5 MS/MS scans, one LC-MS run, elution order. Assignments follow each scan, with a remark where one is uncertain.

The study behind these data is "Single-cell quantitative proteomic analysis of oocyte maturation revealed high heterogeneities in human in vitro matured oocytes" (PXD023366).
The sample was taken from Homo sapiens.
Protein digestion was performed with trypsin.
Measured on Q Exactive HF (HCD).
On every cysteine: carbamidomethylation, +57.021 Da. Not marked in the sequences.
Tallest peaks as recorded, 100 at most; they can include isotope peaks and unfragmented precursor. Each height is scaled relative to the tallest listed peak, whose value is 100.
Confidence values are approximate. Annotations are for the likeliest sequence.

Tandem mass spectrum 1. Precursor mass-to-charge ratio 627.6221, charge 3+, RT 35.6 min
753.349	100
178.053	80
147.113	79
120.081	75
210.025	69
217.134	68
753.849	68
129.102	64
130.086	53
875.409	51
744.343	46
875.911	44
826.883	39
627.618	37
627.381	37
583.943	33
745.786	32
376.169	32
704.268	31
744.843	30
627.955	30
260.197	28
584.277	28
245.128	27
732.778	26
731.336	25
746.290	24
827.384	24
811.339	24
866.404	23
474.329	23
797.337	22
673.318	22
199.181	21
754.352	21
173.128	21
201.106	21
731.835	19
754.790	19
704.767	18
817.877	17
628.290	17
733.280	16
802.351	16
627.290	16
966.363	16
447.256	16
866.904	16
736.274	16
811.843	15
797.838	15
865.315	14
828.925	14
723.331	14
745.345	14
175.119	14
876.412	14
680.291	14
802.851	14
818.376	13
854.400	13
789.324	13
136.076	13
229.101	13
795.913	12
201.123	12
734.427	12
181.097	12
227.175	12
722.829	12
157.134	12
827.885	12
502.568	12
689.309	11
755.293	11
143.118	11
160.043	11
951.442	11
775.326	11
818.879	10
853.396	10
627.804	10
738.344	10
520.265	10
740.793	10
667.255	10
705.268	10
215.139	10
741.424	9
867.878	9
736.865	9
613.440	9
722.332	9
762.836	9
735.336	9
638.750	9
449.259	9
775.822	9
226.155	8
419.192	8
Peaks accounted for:
- y1 +K, 147.113
- y2 +L, 260.197
- y4 +TL, 474.329
- y14^2, 753.349
- y14^3, 502.568
- y15^2 +F, 826.883
- y16^2 +P, 875.409
- y16^3, 583.943
- b2 +MP, 229.101
- b3 +F, 376.169
- b9, 951.442
- b13^2, 704.268
- b14^2 +T, 754.790
- b15^2 +L, 811.339
- b16^2 +L, 867.878
- y1-18, 129.102
- y1-17, 130.086
- y14-18^2, 744.343
- y15-18^2, 817.877
- y16-18^2, 866.404
- b14-18^2, 745.786
- a2, 201.106
- precursor^3, 627.618
- immonium F, 120.081
- y16^3 13C, 584.277
- precursor^3 13C, 627.955
- precursor^3 13C2, 628.290
- b13^2 13C, 704.767
- b13^2 13C2, 705.268
- y14-18^2 13C, 744.843
- y14-18^2 13C2, 745.345
- b14-18^2 13C, 746.290
- y14^2 13C, 753.849
- y14^2 13C2, 754.352
- b14^2 13C, 755.293
- b15^2 13C, 811.843
- y15-18^2 13C, 818.376
- y15-18^2 13C2, 818.879
- y15^2 13C, 827.384
- y15^2 13C2, 827.885
- y16-18^2 13C, 866.904
- y16^2 13C, 875.911
- y16^2 13C2, 876.412
ID: MPFPVNHGASSEDTLLK, carrying a calcium ion in place of two protons (+37.947 Da) at an undetermined site
Confidence in the match: highly likely, 90%

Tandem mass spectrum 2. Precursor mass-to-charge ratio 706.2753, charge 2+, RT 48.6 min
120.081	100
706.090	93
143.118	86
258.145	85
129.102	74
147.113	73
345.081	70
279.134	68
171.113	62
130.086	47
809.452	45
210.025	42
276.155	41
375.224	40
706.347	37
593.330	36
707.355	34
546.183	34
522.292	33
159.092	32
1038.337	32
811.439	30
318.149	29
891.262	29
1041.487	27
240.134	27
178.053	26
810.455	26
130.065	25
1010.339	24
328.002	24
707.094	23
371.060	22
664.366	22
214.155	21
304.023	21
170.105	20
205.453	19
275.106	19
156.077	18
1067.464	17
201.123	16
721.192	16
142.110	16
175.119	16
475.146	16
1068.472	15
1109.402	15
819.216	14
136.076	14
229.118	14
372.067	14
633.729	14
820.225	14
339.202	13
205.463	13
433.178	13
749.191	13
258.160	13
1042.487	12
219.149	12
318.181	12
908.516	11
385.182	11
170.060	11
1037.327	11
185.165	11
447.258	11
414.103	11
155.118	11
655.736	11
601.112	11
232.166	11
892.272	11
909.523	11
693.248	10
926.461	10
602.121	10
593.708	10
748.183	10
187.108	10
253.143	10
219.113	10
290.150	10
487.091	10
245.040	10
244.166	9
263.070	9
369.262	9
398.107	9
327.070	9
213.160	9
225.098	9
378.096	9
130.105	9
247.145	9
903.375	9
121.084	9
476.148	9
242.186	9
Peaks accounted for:
- y1 +K, 147.113
- y2 +E, 276.155
- y3 +V, 375.224
- y4 +F, 522.292
- y5 +A, 593.330
- y6 +A, 664.366
- y7 +F, 811.439
- b2 +AV, 171.113
- b3 +M[+15.9949], 318.149
- b4 +D, 433.178
- b5 +D[+52.9115], 601.112
- b6 +F, 748.183
- b7 +A, 819.216
- b9 +AF, 1037.327
- y1-18, 129.102
- y1-17, 130.086
- y2-18, 258.145
- a2, 143.118
- a3, 290.150
- internal AFV, 318.181
- immonium F, 120.081
- immonium F 13C, 121.084
- y1-18 13C, 130.105
- b7 13C, 820.225
ID: AVM[+15.9949]DDFAAFVEK plus an iron(III) ion in place of three protons (+52.911 Da), site not determined
Confidence in the match: highly likely, 90%

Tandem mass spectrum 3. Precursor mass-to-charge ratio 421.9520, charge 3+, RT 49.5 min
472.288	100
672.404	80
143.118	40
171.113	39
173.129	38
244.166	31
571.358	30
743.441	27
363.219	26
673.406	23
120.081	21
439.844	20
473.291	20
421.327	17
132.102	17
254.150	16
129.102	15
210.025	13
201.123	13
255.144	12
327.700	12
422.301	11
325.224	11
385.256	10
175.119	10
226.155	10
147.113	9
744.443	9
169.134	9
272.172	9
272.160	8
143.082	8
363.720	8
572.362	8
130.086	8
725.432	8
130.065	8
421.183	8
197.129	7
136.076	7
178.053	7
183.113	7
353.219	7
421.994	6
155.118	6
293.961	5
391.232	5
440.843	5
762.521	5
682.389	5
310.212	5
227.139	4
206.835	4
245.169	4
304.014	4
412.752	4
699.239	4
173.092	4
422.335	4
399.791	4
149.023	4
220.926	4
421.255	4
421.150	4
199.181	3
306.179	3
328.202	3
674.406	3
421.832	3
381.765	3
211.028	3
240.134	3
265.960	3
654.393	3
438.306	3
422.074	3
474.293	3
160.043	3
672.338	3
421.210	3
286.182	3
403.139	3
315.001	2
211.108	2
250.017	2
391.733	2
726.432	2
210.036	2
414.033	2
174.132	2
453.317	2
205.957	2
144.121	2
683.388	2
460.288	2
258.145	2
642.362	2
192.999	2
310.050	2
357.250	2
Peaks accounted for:
- y1 +L, 132.102
- b2^2 +KK, 129.102
- b4 +PV, 453.317
- b6^2 +PV, 325.224
- b7 +L, 762.521
- b7^2, 381.765
- b8^2 +L, 438.306
ID: KKPVPVLLGSLL
Confidence in the match: about even, 50%

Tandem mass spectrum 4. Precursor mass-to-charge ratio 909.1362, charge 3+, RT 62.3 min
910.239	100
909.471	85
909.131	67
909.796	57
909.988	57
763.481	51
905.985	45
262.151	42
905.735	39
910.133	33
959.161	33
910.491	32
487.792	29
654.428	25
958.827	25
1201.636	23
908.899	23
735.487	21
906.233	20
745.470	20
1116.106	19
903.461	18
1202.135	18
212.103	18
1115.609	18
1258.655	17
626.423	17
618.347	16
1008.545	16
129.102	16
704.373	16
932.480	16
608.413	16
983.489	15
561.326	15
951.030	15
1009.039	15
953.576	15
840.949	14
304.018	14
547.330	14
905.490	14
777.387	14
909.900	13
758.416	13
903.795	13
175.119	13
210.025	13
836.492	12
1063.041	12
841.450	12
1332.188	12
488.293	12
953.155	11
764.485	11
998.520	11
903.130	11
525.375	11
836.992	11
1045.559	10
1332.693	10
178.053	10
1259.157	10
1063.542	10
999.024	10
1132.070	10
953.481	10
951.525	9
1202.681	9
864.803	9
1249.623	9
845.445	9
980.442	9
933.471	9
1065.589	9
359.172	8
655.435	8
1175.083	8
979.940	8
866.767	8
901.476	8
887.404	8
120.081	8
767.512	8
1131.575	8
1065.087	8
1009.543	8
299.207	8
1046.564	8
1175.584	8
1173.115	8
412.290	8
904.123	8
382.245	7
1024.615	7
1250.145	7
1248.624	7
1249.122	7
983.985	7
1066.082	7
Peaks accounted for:
- y1 +R, 175.119
- y6, 654.428
- y7 +I, 767.512
- y9 +GE, 953.576
- y10 +A, 1024.615
- y16^2, 840.949
- y19^2 +LSD, 998.520
- y20^2 +E, 1063.041
- y21^2 +H, 1131.575
- y22^2 +S, 1175.083
- y23^2 +F, 1248.624
- b18^2, 979.940
- y15-18^2, 758.416
- y18-17^2, 933.471
- precursor-18^3, 903.130
- precursor^3, 909.131
- immonium F, 120.081
- y6 13C, 655.435
- y16^2 13C, 841.450
- precursor-18^3 13C, 903.461
- precursor-18^3 13C2, 903.795
- precursor-18^3 13C3, 904.123
- precursor^3 13C, 909.471
- b18^2 13C, 980.442
- y19^2 13C, 999.024
- y20^2 13C, 1063.542
- y21^2 13C, 1132.070
- y22^2 13C, 1175.584
- y23^2 13C, 1249.122
- y23^2 13C2, 1249.623
ID: KTFSHELSDFGLESTAGEIPVVAIR + a sodium ion in place of a proton (+21.982 Da) (site open)
Confidence in the match: highly likely, 90%

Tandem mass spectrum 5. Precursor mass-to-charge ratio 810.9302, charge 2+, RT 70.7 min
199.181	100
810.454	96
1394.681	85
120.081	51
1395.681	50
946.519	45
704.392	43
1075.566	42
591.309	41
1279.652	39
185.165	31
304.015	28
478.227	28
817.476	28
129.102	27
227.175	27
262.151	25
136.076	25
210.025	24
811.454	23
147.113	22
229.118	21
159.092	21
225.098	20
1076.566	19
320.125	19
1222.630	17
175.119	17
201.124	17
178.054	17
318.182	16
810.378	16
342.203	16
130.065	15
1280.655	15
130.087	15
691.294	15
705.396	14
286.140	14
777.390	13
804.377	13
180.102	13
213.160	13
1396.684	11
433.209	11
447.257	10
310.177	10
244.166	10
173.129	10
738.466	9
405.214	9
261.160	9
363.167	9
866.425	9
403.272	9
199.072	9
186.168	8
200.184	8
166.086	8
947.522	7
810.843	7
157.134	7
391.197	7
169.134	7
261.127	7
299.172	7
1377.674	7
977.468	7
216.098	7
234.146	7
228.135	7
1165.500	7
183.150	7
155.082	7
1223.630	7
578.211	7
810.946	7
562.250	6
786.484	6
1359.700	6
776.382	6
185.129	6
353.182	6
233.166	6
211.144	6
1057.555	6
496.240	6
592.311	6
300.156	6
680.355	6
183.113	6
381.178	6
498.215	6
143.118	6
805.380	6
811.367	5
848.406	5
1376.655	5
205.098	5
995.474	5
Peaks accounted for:
- y1 +R, 175.119
- y2 +S, 262.151
- y3 +E, 391.197
- y4 +S, 478.227
- y5 +I, 591.309
- y6 +I, 704.392
- y7 +I, 817.476
- y8 +E, 946.519
- y9 +E, 1075.566
- y10 +F, 1222.630
- y11 +G, 1279.652
- y12 +D, 1394.681
- b2 +II, 227.175
- b3 +D, 342.203
- b7, 804.377
- b12, 1359.700
- y9-18, 1057.555
- y12-18, 1376.655
- a2, 199.181
- a7, 776.382
- internal IS-28, 173.129
- internal IS-18, 183.113
- internal IS, 201.124
- internal GF, 205.098
- internal ID, 229.118
- internal IDG, 286.140
- internal DGF, 320.125
- internal IDGF, 433.209
- immonium F, 120.081
- a2 13C, 200.184
- y5 13C, 592.311
- y6 13C, 705.396
- b7 13C, 805.380
- y8 13C, 947.522
- y9 13C, 1076.566
- y10 13C, 1223.630
- y11 13C, 1280.655
- y12 13C, 1395.681
- y12 13C2, 1396.684
ID: IIDGFEEIIISESR
Confidence in the match: almost certain, 99%
Modifications: none; Elemental formula: C72H117N17O25; Bond coverage: 12 of 13; Peptide ends: one end was not made by the enzyme